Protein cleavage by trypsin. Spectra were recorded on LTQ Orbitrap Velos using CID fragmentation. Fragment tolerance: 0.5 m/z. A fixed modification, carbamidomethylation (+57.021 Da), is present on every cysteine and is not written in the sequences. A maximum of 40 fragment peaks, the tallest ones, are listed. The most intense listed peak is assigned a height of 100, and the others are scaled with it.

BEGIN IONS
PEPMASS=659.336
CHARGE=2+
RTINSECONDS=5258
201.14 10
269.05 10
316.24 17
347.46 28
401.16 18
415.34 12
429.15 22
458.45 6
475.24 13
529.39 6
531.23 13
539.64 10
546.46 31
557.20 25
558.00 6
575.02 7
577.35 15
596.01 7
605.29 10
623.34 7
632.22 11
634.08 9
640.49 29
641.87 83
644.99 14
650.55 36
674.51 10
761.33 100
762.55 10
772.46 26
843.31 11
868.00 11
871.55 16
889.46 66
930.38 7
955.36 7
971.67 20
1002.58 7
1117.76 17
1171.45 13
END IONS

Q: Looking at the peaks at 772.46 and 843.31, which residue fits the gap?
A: The gap comes to 70.85. The residue that fits is alanine (A), residue mass 71.04.

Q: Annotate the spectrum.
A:
ion	m/z
y3	347.46
y4	475.24
y5	546.46
y6	674.51
y7	761.33
y8	889.46
y9	1002.58
y10	1117.76
b2	201.14
b3	316.24
b4	429.15
b5	557.20
b7	772.46
b8	843.31
b9	971.67
b11	1171.45
y4-NH3	458.45
y8-H2O	871.55
a4	401.16
precursor-H2O++	650.55

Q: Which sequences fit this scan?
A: AEDLQSQAQSLK
Estimated probability: 99%
Other possibilities: n/a